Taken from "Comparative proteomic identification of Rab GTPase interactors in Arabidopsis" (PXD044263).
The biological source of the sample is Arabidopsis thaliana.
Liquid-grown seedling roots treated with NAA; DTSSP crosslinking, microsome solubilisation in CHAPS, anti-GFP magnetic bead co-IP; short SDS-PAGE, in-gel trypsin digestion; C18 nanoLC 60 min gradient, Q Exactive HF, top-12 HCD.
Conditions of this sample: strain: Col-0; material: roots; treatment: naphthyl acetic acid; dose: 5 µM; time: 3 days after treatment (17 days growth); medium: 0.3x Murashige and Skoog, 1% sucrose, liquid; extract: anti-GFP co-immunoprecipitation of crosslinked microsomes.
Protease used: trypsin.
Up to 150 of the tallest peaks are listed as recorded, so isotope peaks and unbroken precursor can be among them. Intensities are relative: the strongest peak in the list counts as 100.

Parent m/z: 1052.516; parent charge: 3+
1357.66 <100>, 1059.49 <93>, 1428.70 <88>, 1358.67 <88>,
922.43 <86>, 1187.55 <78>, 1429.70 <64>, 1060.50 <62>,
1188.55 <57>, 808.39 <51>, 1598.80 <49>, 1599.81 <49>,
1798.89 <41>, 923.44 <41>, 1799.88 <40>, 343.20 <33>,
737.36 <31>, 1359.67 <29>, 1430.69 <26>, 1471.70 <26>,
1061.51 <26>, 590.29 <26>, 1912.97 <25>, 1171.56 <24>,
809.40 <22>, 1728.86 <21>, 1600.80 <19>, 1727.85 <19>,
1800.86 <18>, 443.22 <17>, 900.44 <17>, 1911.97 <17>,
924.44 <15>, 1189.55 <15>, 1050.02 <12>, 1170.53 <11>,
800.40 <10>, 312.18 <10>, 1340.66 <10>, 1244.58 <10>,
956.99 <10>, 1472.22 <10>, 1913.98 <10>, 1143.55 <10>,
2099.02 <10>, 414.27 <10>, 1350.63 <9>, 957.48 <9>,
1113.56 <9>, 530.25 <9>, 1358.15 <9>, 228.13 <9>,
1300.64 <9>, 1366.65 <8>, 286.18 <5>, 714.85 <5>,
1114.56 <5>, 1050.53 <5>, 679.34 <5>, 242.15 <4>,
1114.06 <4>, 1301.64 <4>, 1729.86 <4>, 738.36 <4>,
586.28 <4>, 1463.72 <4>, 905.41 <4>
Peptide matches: {"TLAGVEDEDKWLAEGIAGIQHNAFFMHR": "99%"}
Modified residues: none
Molecular formula: C141H211N39O42S
Monoisotopic mass: 3154.5295 Da
Intensity explained: 82%
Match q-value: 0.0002
Order not fixed by the main ion series: T1-A3, V5-W11, G15-I16, H27-R28
Matched peaks: 228.13 [internal-AGV] | 242.15 [internal-IQ] | 286.18 [b3+] | 312.18 [y2+] | 343.20 [b4+] | 443.22 [y3+] | 530.25 [y8++] | 590.29 [y4+] | 679.34 [b12++] | 714.85 [b13++] | 737.36 [y5+] | 738.36 [y5+ 13C] | 808.39 [y6+] | 809.40 [y6+ 13C] | 905.41 [y7-NH3+] | 922.43 [y7+] | 923.44 [y7+ 13C] | 924.44 [y7+ 13C2] | 1059.49 [y8+] | 1060.50 [y8+ 13C] | 1061.51 [y8+ 13C2] | 1170.53 [y9-NH3+] | 1187.55 [y9+] | 1188.55 [y9+ 13C] | 1189.55 [y9+ 13C2] | 1244.58 [b11+] | 1300.64 [y10+] | 1301.64 [y10+ 13C] | 1357.66 [b12+] | 1358.67 [b12+ 13C] | 1359.67 [b12+ 13C2] | 1428.70 [b13+] | 1429.70 [b13+ 13C] | 1598.80 [y14+] | 1599.81 [y14+ 13C] | 1600.80 [y14+ 13C2] | 1727.85 [b16+] | 1728.86 [b16+ 13C] | 1729.86 [b16+ 13C2] | 1798.89 [b17+] | 1911.97 [y17+] | 1912.97 [y17+ 13C] | 1913.98 [y17+ 13C2]